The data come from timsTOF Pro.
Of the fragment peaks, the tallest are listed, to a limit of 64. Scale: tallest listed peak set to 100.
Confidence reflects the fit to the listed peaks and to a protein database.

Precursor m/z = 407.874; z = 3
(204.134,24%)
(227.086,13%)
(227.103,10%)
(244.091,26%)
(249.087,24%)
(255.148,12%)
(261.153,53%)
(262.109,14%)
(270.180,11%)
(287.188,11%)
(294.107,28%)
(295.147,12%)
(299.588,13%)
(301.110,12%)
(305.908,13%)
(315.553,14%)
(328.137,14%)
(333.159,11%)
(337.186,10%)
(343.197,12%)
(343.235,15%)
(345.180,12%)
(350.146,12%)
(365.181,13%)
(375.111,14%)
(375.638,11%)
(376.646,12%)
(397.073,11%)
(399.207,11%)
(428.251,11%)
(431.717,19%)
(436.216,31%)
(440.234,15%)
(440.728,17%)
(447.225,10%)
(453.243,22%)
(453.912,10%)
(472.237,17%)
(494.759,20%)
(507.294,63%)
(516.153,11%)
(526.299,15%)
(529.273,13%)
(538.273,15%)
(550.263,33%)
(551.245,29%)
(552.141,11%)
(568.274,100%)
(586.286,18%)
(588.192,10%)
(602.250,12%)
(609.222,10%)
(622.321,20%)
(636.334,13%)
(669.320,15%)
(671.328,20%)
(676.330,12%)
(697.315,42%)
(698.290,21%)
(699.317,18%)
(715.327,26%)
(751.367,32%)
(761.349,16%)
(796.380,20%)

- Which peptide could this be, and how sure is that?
  #1 ENVKDEVFGGK: near certain

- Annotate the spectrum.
  204.134 y2, 244.091 b2, 261.153 y3, 343.197 internal VKD, 431.717 y8-17^2, 440.234 y8^2, 453.243 b4-18, 472.237 b8-18^2, 507.294 y5, 538.273 y10-17^2, 568.274 b5-18, 586.286 b5, 636.334 y6, 697.315 b6-18, 698.290 b6-17, 715.327 b6, 751.367 y7, 796.380 b7-18

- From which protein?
  Late embryogenesis abundant protein At3g53040-like (LOC101494467, A0A1S2Y0W2, Cicer arietinum), residues 219 to 229.

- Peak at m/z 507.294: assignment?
  m/z 507.294 represents y5, namely the last 5 residues (VFGGK), charge 1+.

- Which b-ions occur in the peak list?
  b2, b5 and b6.

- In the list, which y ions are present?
  y2, y3, y5, y6, y7 and y8.